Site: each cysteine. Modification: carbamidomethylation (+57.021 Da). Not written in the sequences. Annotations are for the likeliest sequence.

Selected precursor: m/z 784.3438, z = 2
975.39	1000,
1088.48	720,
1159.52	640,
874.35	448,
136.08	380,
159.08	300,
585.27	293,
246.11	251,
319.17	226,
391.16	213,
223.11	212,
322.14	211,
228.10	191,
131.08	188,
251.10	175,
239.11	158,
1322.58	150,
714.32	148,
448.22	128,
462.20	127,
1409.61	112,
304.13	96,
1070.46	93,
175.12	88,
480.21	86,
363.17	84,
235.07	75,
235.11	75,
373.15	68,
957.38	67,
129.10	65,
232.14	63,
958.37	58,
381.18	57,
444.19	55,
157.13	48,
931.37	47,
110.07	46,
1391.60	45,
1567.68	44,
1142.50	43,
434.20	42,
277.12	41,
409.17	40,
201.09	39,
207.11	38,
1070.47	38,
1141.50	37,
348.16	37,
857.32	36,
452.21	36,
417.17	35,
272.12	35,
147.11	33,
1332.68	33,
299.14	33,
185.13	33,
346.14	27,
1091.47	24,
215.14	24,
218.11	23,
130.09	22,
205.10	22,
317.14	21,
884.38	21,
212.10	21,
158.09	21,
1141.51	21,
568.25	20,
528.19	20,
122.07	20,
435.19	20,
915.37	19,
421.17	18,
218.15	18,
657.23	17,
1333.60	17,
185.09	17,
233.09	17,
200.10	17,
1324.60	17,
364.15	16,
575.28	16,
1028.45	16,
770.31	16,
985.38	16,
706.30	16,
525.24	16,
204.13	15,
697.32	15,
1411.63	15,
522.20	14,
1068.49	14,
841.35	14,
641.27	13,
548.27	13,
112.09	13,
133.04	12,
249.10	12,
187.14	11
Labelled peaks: y1 (175.12), y2 (232.14), y3 (319.17), y4 (448.22), y5 (585.27), y6 (714.32), y7 (874.35), y8 (975.39), y9 (1088.48), y10 (1159.52), y11 (1322.58), y12 (1409.61), b2 (159.08), b3 (246.11), b4 (409.17), b5 (480.21), y1-NH3 (158.09), y5-NH3 (568.25), y7-NH3 (857.32), y8-H2O (957.38), y8-NH3 (958.37), y9-H2O (1070.47), y10-H2O (1141.50), y12-H2O (1391.60), b3-H2O (228.10), b4-H2O (391.16), b5-H2O (462.20), b6-H2O (575.28), a2 (131.08), a3 (218.11), a4 (381.18), a5 (452.21), p (1567.68), internal AL-CO (157.13), internal AL (185.13), internal LT-CO (187.14), internal YA-CO (207.11), internal LT (215.14), internal SY-CO (223.11), internal SY-H2O (233.09), internal YA (235.11), internal SY (251.10), internal ASY-H2O (304.13), internal ASY (322.14), internal TCEH (528.19), imm(H) (110.07), imm(R-NH3) (112.09), imm(C(cam)) (133.04), imm(Y) (136.08), y10-H2O 13C (1142.50)
Candidate sequences: {"SASYALTCEHESGR": "99%"}
PTMs: only the fixed ones
Elemental formula: C63H98N20O25S
Mass error: -0.1 ppm
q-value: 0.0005
Precursor neutral mass: 1566.673 Da
Cleavage: one end was not made by the enzyme

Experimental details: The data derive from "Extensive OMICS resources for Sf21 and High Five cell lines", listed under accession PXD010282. The study's record names Spodoptera frugiperda and Trichoplusia ni. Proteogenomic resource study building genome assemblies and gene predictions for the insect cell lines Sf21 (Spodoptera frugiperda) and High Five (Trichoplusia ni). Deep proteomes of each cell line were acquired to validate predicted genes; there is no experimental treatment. The sample: strain: Sf21; material: cells; extract: tryptic peptides, high pH reversed-phase prefractionated; method: MaxQuant Andromeda peak list, HCD FTMS. The protein sample was treated with trypsin for digestion. Charge deconvolution was applied to those fragments whose charge was readable.